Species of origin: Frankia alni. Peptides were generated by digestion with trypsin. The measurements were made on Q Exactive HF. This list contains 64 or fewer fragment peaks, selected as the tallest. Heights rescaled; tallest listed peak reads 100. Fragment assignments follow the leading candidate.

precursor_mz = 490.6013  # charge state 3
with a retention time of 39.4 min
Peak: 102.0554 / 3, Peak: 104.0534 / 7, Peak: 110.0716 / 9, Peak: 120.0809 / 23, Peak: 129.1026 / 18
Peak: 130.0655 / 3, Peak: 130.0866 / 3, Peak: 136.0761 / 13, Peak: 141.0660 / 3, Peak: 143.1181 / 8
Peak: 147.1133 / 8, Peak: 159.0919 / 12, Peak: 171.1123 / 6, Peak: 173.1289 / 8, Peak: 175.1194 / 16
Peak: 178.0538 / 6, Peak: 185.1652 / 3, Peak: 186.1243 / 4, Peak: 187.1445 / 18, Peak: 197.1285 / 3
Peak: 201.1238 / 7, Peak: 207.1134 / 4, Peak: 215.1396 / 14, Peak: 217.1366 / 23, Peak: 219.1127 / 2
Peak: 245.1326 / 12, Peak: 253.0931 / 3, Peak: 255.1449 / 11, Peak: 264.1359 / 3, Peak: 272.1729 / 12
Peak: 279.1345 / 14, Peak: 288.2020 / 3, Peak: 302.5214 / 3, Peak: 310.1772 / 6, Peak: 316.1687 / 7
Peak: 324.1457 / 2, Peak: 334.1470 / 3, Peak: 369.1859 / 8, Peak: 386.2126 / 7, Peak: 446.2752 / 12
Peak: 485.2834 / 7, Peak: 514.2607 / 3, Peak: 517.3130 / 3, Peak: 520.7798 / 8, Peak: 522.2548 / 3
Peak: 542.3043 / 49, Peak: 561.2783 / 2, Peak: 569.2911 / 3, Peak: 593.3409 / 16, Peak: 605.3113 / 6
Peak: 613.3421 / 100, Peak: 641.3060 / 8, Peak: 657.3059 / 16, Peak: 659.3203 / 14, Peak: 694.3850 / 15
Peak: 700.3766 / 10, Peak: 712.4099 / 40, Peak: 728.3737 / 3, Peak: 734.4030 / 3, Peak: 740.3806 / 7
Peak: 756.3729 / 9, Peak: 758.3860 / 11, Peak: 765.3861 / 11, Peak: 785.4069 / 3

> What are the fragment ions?
175.12 → y(1) +R
272.17 → y(2) +P
386.21 → y(3) +N
485.28 → y(4) +V
542.30 → y(5) +G
613.34 → y(6) +A
712.41 → y(7) +V
245.13 → b(2) +ML
316.17 → b(3) +A
659.32 → b(7)
758.39 → b(8) +V
255.14 → y(2)-17
369.19 → y(3)-17
641.31 → b(7)-18
740.38 → b(8)-18
217.14 → a(2)
143.12 → internal VA-28
171.11 → internal VA
104.05 → immonium M

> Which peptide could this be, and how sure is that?
1) MLAAGTNVVAGVNPR - 0.99

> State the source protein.
Succinate--CoA ligase [ADP-forming] subunit alpha (sucD, Q0RRJ9), residues 28 to 42.

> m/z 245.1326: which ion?
The ion observed at m/z 245.1326 is b(2). It represents the first 2 residues (ML), charge 1+.

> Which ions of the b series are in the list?
b2, b3, b7 and b8.